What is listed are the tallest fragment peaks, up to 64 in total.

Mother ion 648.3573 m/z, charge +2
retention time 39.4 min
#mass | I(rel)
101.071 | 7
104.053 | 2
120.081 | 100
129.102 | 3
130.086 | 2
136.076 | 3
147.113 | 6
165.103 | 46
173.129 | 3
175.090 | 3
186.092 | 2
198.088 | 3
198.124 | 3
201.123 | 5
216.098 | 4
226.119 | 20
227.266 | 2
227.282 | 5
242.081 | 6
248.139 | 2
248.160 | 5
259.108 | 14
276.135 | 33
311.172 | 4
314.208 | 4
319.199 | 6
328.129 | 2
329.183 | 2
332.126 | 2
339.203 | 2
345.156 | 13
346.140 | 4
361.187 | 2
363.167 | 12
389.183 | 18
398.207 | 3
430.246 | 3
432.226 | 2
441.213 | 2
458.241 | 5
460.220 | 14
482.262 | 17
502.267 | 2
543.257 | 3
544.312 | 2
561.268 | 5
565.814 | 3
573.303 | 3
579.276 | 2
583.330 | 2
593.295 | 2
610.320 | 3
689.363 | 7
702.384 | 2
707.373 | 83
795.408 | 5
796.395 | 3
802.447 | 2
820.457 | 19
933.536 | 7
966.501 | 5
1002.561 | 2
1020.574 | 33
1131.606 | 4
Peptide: FQSLLPQYATK [0.99]
Formula: C61H94N14O17
Precursor mass error: +6.1 ppm
Intensity explained: 82%
Backbone bonds with an ion: 9 of 10
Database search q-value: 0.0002
Order not fixed by the main ion series: F1-Q2
Fragment matches: F immonium = 120.081, y6 = 707.373, y9 = 1020.574, b2 = 276.135, internal-PQ = 226.119, y7 = 820.457, internal-PQY = 389.183, y4 = 482.262, b2-NH3 = 259.108, internal-PQYA = 460.220, b3-H2O = 345.156, b3 = 363.167, Q immonium = 101.071, y6-H2O = 689.363, y8 = 933.536, y3 = 319.199, y1 = 147.113, internal-PQYAT = 561.268, b4-H2O = 458.241, y2 = 248.160, internal-SL = 201.123, internal-QS = 216.098, y10-NH3 = 1131.606, internal-SLL = 314.208, internal-QSL-H2O = 311.172, b3-NH3 = 346.140, y1-H2O = 129.102, y5 = 610.320, internal-SL-CO = 173.129, y10-H2O^2 = 565.814, internal-QS-H2O = 198.088, Y immonium = 136.076, internal-PQ-CO = 198.124, a2 = 248.139, y7-H2O = 802.447, internal-LPQ = 339.203, y5-NH3 = 593.295, y9-H2O = 1002.561, internal-QSL = 329.183, internal-LPQY = 502.267, y1-NH3 = 130.086

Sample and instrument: Digest: trypsin. MS2 fragmentation method: HCD.